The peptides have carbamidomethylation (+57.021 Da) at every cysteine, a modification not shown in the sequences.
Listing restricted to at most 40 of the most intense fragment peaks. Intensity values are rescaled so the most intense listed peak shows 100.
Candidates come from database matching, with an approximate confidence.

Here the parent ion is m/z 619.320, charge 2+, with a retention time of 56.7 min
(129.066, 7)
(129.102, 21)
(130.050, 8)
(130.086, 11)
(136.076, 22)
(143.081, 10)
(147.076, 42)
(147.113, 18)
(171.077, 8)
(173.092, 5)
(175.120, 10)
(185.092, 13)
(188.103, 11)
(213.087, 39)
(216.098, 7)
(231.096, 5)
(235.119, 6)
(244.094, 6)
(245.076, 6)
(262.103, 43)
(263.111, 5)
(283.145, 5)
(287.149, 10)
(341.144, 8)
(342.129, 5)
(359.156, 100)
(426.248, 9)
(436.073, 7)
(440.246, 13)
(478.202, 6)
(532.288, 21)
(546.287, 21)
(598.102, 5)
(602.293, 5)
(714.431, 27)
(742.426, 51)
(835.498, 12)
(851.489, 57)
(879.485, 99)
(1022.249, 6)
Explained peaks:
  147.076 y1 +Q
  262.103 y2 +D
  359.156 y3 +P
  532.288 b4
  742.426 b6 +PL
  879.485 b7 +H
  440.246 b7 2+
  546.287 b9 2+ +PD
  129.066 y1-H2O
  130.050 y1-NH3
  244.094 y2-H2O
  245.076 y2-NH3
  341.144 y3-H2O
  342.129 y3-NH3
  478.202 y4-H2O
  287.149 b2-NH3
  714.431 a6
  851.489 a7
  185.092 int PD-CO
  213.087 int PD
  235.119 int HP
What it could be:
1) FRVEPLHPDQ - 99%
Precursor neutral mass: 1236.625 Da
Peptide ends: one end was not made by the enzyme

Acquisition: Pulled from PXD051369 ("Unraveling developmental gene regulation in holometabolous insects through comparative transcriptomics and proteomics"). Source species: Bombyx mori. The peptides come from proteins digested with trypsin. Instrument: Orbitrap Exploris 480; fragmentation: HCD.